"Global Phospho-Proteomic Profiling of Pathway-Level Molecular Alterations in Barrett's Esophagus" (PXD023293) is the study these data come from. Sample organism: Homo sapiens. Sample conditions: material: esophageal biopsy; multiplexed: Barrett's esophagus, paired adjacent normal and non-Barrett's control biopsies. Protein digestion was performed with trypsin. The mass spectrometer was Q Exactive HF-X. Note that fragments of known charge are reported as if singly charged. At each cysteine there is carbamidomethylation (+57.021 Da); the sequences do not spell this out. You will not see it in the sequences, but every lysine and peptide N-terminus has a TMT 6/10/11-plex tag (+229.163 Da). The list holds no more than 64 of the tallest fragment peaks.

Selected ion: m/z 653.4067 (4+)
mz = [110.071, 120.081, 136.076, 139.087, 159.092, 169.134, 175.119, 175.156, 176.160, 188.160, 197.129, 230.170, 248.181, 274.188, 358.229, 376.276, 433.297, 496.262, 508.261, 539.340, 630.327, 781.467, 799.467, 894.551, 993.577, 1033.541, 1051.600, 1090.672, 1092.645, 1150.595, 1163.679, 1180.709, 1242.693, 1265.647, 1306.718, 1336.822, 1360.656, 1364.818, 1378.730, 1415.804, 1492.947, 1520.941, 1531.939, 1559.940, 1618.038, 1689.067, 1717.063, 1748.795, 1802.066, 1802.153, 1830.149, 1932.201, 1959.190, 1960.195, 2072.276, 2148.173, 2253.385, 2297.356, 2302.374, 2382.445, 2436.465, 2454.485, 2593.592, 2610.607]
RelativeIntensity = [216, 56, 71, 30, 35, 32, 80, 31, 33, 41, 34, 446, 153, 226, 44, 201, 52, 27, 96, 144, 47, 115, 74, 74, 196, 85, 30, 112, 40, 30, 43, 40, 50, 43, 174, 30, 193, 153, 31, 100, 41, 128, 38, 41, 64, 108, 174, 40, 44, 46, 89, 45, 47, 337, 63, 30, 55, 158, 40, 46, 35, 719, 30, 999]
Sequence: QYKDVAKPVIELYK, 99%
Mods: only the fixed ones
Calculated mass: 2609.5968 Da
Explained intensity: 46%
From protein: Adenylate kinase 4, mitochondrial (AK4, P27144)
Residues: 173-186
Measured neutral mass: 2609.598 Da
What each peak is: 136.076 Imm-Y, 230.170 intact tag, 358.229 b1, 376.276 y1, 539.340 y2, 781.467 y4, 894.551 y5, 993.577 b4, 1090.672 y7, 1092.645 b5, 1163.679 b6, 1492.947 a7, 1520.941 b7, 1618.038 y10, 1689.067 a9, 1717.063 b9, 1802.153 a10, 1830.149 b10, 1959.190 b11, 2072.276 b12, 2253.385 y13, 2610.607 parent